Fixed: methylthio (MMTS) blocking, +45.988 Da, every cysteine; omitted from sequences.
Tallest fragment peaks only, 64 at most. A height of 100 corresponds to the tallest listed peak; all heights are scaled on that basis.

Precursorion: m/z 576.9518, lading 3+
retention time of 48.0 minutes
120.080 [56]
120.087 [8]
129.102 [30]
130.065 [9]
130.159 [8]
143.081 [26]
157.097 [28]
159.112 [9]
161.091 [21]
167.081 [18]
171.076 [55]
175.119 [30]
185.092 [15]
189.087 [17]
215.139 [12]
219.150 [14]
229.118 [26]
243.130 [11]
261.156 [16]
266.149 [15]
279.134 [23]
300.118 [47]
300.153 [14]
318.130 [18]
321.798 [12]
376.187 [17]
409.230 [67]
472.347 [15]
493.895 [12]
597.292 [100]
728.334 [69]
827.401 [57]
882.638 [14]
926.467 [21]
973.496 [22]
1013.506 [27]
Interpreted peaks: 175.119 is y1 +R | 409.230 is y3 +PH | 597.292 is y5 +GM | 728.334 is y6 +M | 827.401 is y7 +V | 926.467 is y8 +V | 1013.506 is y9 +S | 189.087 is b2 +ST | 318.130 is b3 +E | 171.076 is b2-18 | 300.118 is b3-18 | 161.091 is a2 | 129.102 is internal GV-28 | 157.097 is internal GV | 229.118 is internal VE | 300.153 is internal ELG
Possible identities:
- STELGVESVVMGMPHR	almost certain, 99%
PTMs: none; Theoretical neutral mass: 1727.8335 Da; Precursor error: +0.1 ppm; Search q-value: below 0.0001

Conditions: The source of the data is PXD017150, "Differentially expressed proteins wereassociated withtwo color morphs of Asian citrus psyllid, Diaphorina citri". The sample was taken from Diaphorina citri. The proteins had been digested by trypsin. Measured on Q Exactive.